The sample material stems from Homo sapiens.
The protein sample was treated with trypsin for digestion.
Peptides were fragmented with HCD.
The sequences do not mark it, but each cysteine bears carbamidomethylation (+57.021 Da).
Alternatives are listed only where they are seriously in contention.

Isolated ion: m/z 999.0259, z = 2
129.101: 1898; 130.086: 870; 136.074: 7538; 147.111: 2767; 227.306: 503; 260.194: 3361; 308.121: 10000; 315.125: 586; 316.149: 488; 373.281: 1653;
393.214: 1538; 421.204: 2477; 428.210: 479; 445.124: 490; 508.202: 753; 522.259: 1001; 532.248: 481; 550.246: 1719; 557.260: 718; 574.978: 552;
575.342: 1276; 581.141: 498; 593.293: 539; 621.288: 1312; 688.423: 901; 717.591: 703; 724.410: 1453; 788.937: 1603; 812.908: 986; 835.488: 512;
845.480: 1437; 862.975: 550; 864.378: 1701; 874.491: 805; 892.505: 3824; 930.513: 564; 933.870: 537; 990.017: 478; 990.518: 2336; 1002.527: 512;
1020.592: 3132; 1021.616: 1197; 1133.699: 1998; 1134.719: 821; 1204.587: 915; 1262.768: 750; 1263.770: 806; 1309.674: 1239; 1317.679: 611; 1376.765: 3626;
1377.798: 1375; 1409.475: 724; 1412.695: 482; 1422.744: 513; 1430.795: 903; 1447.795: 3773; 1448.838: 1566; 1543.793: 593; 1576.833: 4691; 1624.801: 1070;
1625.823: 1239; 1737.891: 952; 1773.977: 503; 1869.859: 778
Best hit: SGYIEANELKGFLSDLLK, very strong
Mods: none
Chemical formula: C91H145N21O29
Matched intensity: 78%
Bonds covered: 13 of 17
Protein: Calretinin (CALB2, P22676)
Location: 124-141
Organism: Homo sapiens
Residues whose order the peaks leave open: S1-Y3, N7-E8, S14-D15
Marked peaks: y1 = 147.111; y2 = 260.194; y3 = 373.281; y5 = 575.342; y6 = 688.423; y7 = 835.488; y8 = 892.505; y9 = 1020.592; y10 = 1133.699; y12 = 1376.765; y13 = 1447.795; y13++ = 724.410; y14 = 1576.833; y14++ = 788.937; y15++ = 845.480; b3 = 308.121; b4 = 421.204; b5 = 550.246; b6 = 621.288; b8 = 864.378; b13 = 1422.744; b15 = 1624.801; b15++ = 812.908; b16 = 1737.891; y1-H2O = 129.101; y1-NH3 = 130.086; y8-H2O = 874.491; y13-NH3 = 1430.795; b5-H2O = 532.248; a4 = 393.214; a5 = 522.259; a6 = 593.293; precursor-H2O++ = 990.017; precursor-NH3++ = 990.518; int LSD = 316.149; Y immonium = 136.074